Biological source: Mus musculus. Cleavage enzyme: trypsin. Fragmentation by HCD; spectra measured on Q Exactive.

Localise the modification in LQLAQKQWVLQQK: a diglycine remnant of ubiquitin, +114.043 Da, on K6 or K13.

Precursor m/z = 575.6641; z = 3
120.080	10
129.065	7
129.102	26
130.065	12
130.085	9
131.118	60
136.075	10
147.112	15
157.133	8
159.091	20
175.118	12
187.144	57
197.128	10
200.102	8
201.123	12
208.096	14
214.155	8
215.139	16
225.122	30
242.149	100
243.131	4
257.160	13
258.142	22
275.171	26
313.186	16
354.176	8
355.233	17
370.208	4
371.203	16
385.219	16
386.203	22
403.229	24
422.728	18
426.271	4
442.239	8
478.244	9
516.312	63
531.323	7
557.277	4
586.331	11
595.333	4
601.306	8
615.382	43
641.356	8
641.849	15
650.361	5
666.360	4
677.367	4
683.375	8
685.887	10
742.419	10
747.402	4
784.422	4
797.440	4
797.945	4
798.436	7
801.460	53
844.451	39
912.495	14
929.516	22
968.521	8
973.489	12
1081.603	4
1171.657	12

y4 at 516.312, y5 at 615.382 and y6 at 801.460 can be matched with the modification on K6, but not with it on K13. The modification lies on K6, hence LQLAQK(+114.04)QWVLQQK.

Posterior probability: 99%
Assigned peaks:
129.102,y1-H2O
130.085,y1-NH3
147.112,y1
159.091,immonium W
200.102,int. AQ
214.155,a2
225.122,b2-NH3
242.149,b2
257.160,y2-H2O
258.142,y2-NH3
275.171,y2
313.186,int. QLA
355.233,b3
370.208,int. LQQ
371.203,int. QK(+114.04)
385.219,y3-H2O
386.203,y3-NH3
403.229,y3
426.271,b4
442.239,int. AQK(+114.04)
516.312,y4
586.331,y8(2+)
615.382,y5
641.849,y9-NH3(2+)
650.361,y9(2+)
677.367,y10-NH3(2+)
742.419,y11(2+)
801.460,y6
912.495,y7-NH3
929.516,y7
1171.657,y8